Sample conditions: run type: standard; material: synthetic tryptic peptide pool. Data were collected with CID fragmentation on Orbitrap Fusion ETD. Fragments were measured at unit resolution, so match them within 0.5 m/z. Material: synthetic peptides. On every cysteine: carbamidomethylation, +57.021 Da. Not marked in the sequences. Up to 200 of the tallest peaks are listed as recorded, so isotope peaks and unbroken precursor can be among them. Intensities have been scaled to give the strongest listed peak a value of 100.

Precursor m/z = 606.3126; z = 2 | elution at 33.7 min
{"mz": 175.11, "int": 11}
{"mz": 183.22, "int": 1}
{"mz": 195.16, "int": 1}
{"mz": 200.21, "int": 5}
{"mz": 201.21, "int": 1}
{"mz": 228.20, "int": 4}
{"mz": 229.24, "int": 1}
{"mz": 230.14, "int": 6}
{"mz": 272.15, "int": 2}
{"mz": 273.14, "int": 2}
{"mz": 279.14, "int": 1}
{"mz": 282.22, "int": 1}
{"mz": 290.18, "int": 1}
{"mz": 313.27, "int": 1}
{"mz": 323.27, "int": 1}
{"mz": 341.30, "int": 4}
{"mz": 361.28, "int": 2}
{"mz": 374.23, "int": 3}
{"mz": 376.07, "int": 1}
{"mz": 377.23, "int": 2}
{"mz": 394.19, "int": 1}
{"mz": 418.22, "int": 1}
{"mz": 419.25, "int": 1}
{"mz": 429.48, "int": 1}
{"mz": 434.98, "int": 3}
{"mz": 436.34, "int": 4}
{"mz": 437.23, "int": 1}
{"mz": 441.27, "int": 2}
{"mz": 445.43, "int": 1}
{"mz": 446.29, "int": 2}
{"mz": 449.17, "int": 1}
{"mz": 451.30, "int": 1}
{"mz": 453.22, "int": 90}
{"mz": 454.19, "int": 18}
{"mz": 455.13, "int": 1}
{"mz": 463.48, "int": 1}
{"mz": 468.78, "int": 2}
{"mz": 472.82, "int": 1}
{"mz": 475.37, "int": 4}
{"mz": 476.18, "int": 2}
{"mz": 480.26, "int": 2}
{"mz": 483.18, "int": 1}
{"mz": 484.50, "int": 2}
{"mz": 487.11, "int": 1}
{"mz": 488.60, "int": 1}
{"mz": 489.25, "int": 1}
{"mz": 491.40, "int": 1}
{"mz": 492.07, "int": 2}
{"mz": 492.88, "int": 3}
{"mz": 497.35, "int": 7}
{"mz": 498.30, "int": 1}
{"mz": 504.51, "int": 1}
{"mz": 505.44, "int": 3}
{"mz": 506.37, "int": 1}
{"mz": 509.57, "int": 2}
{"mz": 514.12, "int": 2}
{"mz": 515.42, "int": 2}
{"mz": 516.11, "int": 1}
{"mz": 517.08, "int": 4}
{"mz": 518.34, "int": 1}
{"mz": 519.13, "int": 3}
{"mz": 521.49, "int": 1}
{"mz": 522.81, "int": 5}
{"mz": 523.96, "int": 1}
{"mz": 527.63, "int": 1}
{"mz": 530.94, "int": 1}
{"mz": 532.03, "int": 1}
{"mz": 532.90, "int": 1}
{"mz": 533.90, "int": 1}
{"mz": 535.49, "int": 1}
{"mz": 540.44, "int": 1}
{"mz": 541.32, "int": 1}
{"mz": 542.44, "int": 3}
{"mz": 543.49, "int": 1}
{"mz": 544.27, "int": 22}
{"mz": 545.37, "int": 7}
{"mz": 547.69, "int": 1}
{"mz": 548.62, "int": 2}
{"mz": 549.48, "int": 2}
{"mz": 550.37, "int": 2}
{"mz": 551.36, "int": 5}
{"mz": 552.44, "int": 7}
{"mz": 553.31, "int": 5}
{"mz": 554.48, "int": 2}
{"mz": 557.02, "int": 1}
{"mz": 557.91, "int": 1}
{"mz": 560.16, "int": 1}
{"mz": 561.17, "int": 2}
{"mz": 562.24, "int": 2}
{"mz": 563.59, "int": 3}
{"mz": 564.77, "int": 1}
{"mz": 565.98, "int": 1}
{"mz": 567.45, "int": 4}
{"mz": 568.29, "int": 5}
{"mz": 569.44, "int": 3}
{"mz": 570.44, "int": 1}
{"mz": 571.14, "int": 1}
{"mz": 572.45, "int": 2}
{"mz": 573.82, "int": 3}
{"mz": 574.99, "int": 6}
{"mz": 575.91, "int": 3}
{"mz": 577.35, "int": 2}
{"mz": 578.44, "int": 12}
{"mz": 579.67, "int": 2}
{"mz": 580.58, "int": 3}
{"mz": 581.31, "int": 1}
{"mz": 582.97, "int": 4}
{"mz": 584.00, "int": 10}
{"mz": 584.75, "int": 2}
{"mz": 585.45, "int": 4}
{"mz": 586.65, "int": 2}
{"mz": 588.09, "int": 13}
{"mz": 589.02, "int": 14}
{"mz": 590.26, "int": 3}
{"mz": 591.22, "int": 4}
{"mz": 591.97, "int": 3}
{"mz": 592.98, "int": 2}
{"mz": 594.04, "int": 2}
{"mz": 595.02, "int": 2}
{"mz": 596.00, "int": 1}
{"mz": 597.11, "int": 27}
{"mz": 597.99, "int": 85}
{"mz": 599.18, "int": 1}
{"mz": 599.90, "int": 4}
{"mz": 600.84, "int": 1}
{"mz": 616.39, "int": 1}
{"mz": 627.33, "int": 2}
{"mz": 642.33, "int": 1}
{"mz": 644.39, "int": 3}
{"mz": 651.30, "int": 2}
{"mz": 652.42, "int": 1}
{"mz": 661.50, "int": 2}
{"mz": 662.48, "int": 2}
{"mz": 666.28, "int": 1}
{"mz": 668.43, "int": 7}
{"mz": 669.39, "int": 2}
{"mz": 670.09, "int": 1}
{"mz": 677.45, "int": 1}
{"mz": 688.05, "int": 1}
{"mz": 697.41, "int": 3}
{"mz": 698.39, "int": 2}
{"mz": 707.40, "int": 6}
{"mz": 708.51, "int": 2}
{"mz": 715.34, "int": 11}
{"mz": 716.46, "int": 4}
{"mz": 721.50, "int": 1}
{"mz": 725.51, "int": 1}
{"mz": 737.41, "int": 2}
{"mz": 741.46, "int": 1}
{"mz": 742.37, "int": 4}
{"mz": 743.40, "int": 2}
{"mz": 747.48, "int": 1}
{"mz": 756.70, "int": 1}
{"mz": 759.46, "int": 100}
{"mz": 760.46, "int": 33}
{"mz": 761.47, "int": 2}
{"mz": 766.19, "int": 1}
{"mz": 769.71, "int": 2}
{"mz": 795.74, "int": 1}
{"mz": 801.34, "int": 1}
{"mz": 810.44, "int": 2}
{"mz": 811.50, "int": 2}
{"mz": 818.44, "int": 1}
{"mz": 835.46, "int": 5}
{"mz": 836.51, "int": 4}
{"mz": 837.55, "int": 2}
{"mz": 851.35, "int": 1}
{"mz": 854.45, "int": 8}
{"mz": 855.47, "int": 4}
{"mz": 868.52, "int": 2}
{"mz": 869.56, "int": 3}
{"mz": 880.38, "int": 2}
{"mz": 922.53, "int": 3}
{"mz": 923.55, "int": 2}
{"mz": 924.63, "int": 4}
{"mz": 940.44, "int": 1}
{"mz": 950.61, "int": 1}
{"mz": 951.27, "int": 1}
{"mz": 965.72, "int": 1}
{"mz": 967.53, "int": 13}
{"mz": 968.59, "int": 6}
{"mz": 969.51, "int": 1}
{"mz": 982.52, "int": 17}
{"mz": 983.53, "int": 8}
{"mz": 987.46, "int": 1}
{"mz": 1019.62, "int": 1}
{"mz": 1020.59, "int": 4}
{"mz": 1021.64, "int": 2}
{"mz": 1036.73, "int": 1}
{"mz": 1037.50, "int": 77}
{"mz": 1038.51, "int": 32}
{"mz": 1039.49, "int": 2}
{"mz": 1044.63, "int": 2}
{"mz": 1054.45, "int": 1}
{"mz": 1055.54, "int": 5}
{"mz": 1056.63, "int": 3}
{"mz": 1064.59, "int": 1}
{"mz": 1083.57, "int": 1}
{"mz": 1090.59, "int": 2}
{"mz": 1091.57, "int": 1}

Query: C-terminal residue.
It is arginine (R).

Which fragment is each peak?
- 175.11: y1
- 200.21: a2
- 228.20: b2
- 273.14: y2-NH3
- 341.30: b3
- 453.22: y3
- 454.19: y3 iso1
- 480.26: b4-NH3
- 497.35: b4
- 498.30: b4 iso1
- 568.29: y4
- 597.11: parent-H2O²⁺
- 644.39: b5
- 697.41: y5-H2O
- 698.39: y5-H2O iso1
- 715.34: y5
- 716.46: y5 iso1
- 742.37: b6-NH3
- 743.40: b6-NH3 iso1
- 759.46: b6
- 760.46: b6 iso1
- 854.45: y6-NH3
- 855.47: y6-NH3 iso1
- 922.53: b7
- 923.55: b7 iso1
- 967.53: y7-NH3
- 968.59: y7-NH3 iso1
- 1020.59: b8-NH3
- 1021.64: b8-NH3 iso1
- 1037.50: b8
- 1038.51: b8 iso1

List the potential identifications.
{"NLLRFDYDR": "99%"}

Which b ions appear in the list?
b2, b3, b4, b5, b6, b7 and b8.

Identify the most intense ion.
m/z 759.46 corresponds to b6, i.e. the first 6 residues (NLLRFD), charge 1+.